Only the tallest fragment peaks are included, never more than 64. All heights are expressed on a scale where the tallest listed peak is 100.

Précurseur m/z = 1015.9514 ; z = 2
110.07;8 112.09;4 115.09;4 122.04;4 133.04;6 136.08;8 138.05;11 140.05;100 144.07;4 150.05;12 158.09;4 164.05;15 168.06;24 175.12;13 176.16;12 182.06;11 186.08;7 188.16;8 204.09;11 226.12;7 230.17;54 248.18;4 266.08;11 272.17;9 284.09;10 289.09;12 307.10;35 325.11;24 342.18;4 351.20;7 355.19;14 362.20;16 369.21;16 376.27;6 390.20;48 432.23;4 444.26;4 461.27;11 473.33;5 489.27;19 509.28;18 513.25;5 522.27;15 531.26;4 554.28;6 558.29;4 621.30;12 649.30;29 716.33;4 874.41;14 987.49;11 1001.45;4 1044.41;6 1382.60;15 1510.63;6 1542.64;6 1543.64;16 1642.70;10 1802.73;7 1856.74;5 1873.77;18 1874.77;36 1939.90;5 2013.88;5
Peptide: none found

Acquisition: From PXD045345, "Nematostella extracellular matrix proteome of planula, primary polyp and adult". Organism(s): Nematostella vectensis. The sample: material: decellularized mesoglea (extracellular matrix). Proteins were proteolysed with trypsin. Note that the instrument was Q Exactive.